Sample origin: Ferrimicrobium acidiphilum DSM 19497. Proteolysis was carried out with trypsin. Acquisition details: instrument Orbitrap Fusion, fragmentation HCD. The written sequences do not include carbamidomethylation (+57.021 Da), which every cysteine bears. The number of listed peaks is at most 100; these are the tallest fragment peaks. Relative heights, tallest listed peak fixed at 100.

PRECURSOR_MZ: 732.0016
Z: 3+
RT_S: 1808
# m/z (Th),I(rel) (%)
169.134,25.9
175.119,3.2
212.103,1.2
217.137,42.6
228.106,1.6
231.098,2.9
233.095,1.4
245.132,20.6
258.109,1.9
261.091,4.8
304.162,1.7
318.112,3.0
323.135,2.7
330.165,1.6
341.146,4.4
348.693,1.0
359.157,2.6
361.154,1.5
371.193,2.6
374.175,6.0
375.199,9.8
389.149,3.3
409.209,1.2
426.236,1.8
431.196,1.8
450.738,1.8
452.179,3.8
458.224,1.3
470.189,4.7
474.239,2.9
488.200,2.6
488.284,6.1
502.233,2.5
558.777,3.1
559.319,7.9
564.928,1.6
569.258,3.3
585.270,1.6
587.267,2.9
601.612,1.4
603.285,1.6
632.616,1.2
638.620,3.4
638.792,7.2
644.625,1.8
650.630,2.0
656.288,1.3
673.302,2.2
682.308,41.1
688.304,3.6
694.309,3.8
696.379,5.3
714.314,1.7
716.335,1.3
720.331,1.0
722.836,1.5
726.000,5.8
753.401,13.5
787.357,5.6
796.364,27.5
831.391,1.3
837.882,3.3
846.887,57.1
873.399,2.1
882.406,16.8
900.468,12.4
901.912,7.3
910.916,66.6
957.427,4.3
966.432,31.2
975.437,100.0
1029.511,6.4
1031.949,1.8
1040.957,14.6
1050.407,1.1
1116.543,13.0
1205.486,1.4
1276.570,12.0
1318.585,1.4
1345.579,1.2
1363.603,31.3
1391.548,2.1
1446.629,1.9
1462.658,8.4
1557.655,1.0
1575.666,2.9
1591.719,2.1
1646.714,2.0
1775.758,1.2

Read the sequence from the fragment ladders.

Given a precursor m/z of 732.0016 and a charge of 3+, the neutral mass equals 2192.983 Da.

y series, read from the C-terminus, starting from water plus a proton (19.018):
y1 175.119: +156.101 = R
y2 304.162: +129.043 = E
y3 375.199: +71.037 = A
y4 488.284: +113.085 = L/I
y5 559.319: +71.035 = A
y6 696.379: +137.060 = H
y7 753.401: +57.022 = G
y8 900.468: +147.067 = F
y9 1029.511: +129.043 = E
y10 1116.543: +87.032 = S
y11 1276.570: +160.027 = C(+57.02)
y12 1363.603: +87.033 = S
y14 1591.719: +228.116 = a gap (could be D + L/I, or E + V, in either order)
Going from the last y ion to the whole peptide (MH+): 602.27 = a stretch that the mass alone does not identify

Stepping through the b ions from the N-terminus, beginning from a proton (1.007):
b2 245.132: +244.125 = a gap (could be F + P, or L/I + M, in either order)
b3 374.175: +129.043 = E
b4 431.196: +57.021 = G
b5 502.233: +71.037 = A
b6 603.285: +101.052 = T
b8 831.391: +228.106 = a gap (could be D + L/I, or E + V, or M + P, in either order)

These steps get as far as <244.125>EGAT<228.106>SCSEFGHALAER, leaving the gaps open. L = Leu or Ile.

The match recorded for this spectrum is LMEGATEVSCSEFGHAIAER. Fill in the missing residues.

- LM: calculated 244.125, observed 244.125
- EV: calculated 228.111, observed 228.106
The peptide's calculated mass is 2192.983 Da.

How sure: 0.99
Fragment matches: {"175.119": "y1", "217.137": "a2", "231.098": "internal TE", "233.095": "internal ME-CO", "245.132": "b2", "258.109": "internal EGA", "261.091": "internal ME", "304.162": "y2", "318.112": "internal MEG", "330.165": "internal TEV", "348.693": "y6²⁺", "359.157": "internal EGAT", "374.175": "b3", "375.199": "y3", "389.149": "internal MEGA", "431.196": "b4", "450.738": "y8²⁺", "474.239": "a5", "488.284": "y4", "502.233": "b5", "558.777": "y10²⁺", "559.319": "y5", "585.270": "b6-H2O", "603.285": "b6", "638.792": "y11²⁺", "650.630": "y18³⁺", "673.302": "y12-H2O²⁺", "682.308": "y12²⁺", "694.309": "y19³⁺", "696.379": "y6", "714.314": "b7-H2O", "722.836": "y13-H2O²⁺", "726.000": "prec-H2O³⁺", "753.401": "y7", "787.357": "y14-H2O²⁺", "796.364": "y14²⁺", "831.391": "b8", "837.882": "y15-H2O²⁺", "846.887": "y15²⁺", "873.399": "y16-H2O²⁺", "882.406": "y16²⁺", "900.468": "y8", "901.912": "y17-H2O²⁺", "910.916": "y17²⁺", "966.432": "y18-H2O²⁺", "975.437": "y18²⁺", "1029.511": "y9", "1031.949": "y19-H2O²⁺", "1040.957": "y19²⁺", "1116.543": "y10", "1276.570": "y11", "1363.603": "y12", "1591.719": "y14"}